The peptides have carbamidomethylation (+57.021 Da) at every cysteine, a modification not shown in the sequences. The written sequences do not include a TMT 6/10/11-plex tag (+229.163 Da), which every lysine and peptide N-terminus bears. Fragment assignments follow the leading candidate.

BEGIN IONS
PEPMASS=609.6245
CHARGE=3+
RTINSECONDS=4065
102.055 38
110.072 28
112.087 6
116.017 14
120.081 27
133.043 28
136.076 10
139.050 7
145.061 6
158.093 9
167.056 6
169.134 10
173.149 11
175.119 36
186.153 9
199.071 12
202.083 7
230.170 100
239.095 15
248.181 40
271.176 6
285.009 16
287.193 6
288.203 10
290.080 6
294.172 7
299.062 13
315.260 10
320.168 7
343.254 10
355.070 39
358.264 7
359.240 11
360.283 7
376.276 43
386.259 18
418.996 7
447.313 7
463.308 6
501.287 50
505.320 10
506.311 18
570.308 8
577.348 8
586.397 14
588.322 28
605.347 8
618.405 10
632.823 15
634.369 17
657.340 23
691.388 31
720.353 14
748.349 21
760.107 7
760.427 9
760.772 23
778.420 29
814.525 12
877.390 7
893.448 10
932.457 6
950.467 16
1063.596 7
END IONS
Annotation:
  175.119 y1 +R
  288.203 y2 +L
  359.240 y3 +A
  506.311 y4 +F
  577.348 y5 +A
  634.369 y6 +G
  691.388 y7 +G
  778.420 y8 +S
  893.448 y9 +D
  950.467 y10 +G
  287.193 b1 +G
  386.259 b2 +V
  501.287 b3 +D
  588.322 b4 +S
  748.349 b5 +C
  877.390 b6 +E
  158.093 y1-NH3
  271.176 y2-NH3
  932.457 y10-H2O
  570.308 b4-H2O
  358.264 a2
  720.353 a5
  202.083 int. SGG
  102.055 immonium E
  112.087 immonium R-NH3
  120.081 immonium F
  133.043 immonium C(cam)
  230.170 whole tag
Candidate: GVDSCEGDSGGAFALR
Conf.: high
Close rivals: nothing close
Modified residues: only the fixed ones
Molecular formula: C72[13C]4H120N21[15N]O28S
Calculated mass: 1825.8468 Da
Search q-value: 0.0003
Residues the ladder does not order: none

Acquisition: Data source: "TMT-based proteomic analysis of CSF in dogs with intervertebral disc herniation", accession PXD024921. Sample origin: Canis lupus familiaris. Recorded for this sample: material: cerebrospinal fluid; multiplexed groups: intervertebral disc herniation and healthy control, with pooled internal standard. Digestion enzyme: trypsin. Spectrometer: Q Exactive Plus.